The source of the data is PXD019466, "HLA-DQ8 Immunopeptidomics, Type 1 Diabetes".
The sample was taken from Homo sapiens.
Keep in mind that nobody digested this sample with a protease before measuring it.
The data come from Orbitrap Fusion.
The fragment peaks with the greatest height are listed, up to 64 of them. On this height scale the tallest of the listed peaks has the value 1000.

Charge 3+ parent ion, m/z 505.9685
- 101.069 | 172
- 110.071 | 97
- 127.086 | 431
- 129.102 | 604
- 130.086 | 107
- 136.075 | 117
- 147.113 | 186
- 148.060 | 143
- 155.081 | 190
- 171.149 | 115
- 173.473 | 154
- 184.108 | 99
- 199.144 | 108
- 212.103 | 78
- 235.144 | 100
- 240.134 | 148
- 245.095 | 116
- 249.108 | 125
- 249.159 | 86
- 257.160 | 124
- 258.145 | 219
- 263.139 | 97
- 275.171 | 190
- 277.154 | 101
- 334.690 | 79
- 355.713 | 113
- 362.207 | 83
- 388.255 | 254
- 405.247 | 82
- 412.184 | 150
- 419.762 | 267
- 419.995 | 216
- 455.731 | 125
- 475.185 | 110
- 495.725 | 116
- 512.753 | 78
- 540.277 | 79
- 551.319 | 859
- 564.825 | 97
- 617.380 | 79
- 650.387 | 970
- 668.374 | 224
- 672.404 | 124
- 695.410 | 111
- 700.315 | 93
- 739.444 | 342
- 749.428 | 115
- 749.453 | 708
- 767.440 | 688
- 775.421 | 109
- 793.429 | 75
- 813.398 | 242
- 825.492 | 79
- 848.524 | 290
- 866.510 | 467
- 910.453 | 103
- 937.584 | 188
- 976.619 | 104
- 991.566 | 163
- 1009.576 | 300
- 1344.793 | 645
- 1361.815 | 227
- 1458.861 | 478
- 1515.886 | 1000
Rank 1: GPQEKKVVVYLQK
Chance of being right: 99%
Runners-up: none
PTMs: none; Calculated monoisotopic mass: 1514.8821 Da; Cleavages seen: 12 of 12; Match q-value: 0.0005; Protein: Dipeptidyl peptidase 1 (CTSC, P53634); Position in protein: 58-70; Species: Homo sapiens; Measured neutral mass: 1514.884 Da; Order not fixed by the main ion series: none
What each peak is:
- 101.069 | 172 (unknown)
- 110.071 | 97 (unknown)
- 127.086 | 431 (a2)
- 129.102 | 604 (y1-H2O)
- 130.086 | 107 (y1-NH3)
- 136.075 | 117 (Imm-Y)
- 147.113 | 186 (y1)
- 148.060 | 143 (unknown)
- 155.081 | 190 (b2)
- 171.149 | 115 (int(VV-CO))
- 173.473 | 154 (unknown)
- 184.108 | 99 (unknown)
- 199.144 | 108 (int(VV))
- 212.103 | 78 (unknown)
- 235.144 | 100 (int(VY-CO))
- 240.134 | 148 (unknown)
- 245.095 | 116 (unknown)
- 249.108 | 125 (unknown)
- 249.159 | 86 (int(YL-CO))
- 257.160 | 124 (y2-H2O)
- 258.145 | 219 (y2-NH3)
- 263.139 | 97 (int(VY))
- 275.171 | 190 (y2)
- 277.154 | 101 (int(YL))
- 334.690 | 79 (b6(2+))
- 355.713 | 113 (unknown)
- 362.207 | 83 (int(VVY))
- 388.255 | 254 (y3)
- 405.247 | 82 (unknown)
- 412.184 | 150 (b4)
- 419.762 | 267 (unknown)
- 419.995 | 216 (unknown)
- 455.731 | 125 (unknown)
- 475.185 | 110 (unknown)
- 495.725 | 116 (unknown)
- 512.753 | 78 (unknown)
- 540.277 | 79 (b5)
- 551.319 | 859 (y4)
- 564.825 | 97 (b10(2+))
- 617.380 | 79 (y10(2+))
- 650.387 | 970 (y5)
- 668.374 | 224 (b6)
- 672.404 | 124 (y11-H2O(2+))
- 695.410 | 111 (unknown)
- 700.315 | 93 (unknown)
- 739.444 | 342 (a7)
- 749.428 | 115 (b7-H2O)
- 749.453 | 708 (y6)
- 767.440 | 688 (b7)
- 775.421 | 109 (unknown)
- 793.429 | 75 (unknown)
- 813.398 | 242 (unknown)
- 825.492 | 79 (unknown)
- 848.524 | 290 (y7)
- 866.510 | 467 (b8)
- 910.453 | 103 (unknown)
- 937.584 | 188 (unknown)
- 976.619 | 104 (y8)
- 991.566 | 163 (unknown)
- 1009.576 | 300 (unknown)
- 1344.793 | 645 (y11-NH3)
- 1361.815 | 227 (y11)
- 1458.861 | 478 (y12)
- 1515.886 | 1000 (parent)